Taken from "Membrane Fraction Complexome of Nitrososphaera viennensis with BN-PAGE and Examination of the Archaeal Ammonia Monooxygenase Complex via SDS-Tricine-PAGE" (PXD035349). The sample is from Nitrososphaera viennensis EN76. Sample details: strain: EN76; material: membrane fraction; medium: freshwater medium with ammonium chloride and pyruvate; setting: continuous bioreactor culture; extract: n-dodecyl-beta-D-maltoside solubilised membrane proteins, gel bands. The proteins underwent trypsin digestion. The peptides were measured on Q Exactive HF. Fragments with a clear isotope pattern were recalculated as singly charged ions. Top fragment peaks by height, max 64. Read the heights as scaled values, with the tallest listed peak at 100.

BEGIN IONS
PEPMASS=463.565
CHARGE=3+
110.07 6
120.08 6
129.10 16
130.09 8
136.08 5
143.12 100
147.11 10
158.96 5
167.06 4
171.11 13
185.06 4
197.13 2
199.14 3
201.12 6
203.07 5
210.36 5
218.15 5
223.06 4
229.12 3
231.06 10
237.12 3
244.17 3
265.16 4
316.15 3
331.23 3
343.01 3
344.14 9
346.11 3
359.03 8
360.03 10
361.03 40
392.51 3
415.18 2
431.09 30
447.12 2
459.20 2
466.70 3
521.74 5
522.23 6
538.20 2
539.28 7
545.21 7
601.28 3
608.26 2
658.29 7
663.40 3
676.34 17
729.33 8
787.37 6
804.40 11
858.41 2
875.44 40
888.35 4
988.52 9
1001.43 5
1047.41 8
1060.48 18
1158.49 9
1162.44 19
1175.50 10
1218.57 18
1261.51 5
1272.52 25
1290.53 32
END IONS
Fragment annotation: 143.12 a2, 1218.57 y13, 171.11 b2, 244.17 a3, 601.28 y13-NH3(2+), 858.41 y9
ID: IGTTGTGTGPANADR - very low
Observed mass: 1387.673 Da